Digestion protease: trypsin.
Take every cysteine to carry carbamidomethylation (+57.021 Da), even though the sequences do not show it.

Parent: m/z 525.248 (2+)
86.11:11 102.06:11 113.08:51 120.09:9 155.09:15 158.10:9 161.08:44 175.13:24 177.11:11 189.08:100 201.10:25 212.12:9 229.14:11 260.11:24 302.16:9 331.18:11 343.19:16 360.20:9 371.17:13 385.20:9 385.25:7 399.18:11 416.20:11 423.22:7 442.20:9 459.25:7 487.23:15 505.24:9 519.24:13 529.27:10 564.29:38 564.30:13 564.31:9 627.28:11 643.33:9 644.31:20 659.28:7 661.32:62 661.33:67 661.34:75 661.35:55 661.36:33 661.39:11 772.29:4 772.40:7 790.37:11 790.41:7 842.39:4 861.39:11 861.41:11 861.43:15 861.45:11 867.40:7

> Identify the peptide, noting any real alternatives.
1. GMAEPGFNAR: very high, 99%

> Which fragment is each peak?
360.20 (y3) | 564.29 (y5) | 661.34 (y6) | 790.37 (y7) | 861.43 (y8) | 260.11 (b3) | 644.31 (y6-NH3) | 102.06 (immonium E)

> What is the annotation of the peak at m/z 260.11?
Ion b3 is the peak at m/z 260.11: the first 3 residues (GMA), charge 1+.

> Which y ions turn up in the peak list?
y3, y5, y6, y7 and y8.